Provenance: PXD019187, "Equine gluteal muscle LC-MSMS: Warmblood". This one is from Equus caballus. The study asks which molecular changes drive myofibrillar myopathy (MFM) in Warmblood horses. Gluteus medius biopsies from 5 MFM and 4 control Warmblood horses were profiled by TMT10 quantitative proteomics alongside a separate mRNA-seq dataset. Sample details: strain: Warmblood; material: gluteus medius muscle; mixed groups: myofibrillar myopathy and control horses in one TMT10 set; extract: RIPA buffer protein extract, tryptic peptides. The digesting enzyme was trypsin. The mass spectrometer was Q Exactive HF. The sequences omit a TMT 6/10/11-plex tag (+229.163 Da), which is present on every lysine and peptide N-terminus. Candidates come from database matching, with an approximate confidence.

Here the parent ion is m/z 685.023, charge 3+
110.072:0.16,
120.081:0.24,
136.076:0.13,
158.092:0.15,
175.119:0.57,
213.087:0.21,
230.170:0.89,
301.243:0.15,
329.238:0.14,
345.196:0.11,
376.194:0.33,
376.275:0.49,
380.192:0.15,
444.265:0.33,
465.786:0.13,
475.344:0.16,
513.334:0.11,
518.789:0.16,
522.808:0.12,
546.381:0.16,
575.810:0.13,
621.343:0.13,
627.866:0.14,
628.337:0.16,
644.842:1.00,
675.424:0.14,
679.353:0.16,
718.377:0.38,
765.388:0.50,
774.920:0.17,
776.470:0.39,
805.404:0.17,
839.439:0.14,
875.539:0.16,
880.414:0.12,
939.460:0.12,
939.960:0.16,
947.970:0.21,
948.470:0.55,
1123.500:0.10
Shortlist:
* VDKENEDFLESNR	0.99
Modifications: only the fixed ones | Chemical formula: C82[13C]8H143N21[15N]2O31 | Monoisotopic mass: 2052.0529 Da | Share of listed intensity explained: 58% | Bond coverage: 10 of 12 | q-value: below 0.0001 | Source protein: Ceruloplasmin (CP, F6PQ46) | Species: Equus caballus | Precursor neutral mass: 2052.047 Da | Stretches of unproven order: K3-E4, S11-N12
Annotation: 175.119 y1 | 376.194 y3 | 765.388 y6 | 880.414 y7 | 1123.500 y9 | 805.404 y11^2 | 329.238 b1 | 444.265 b2 | 465.786 b4^2 | 522.808 b5^2 | 644.842 b7^2 | 718.377 b8^2 | 774.920 b9^2 | 839.439 b10^2 | 158.092 y1-NH3 | 301.243 a1 | 679.353 precursor-NH3^3 | 120.081 immonium F | 230.170 cleaved tag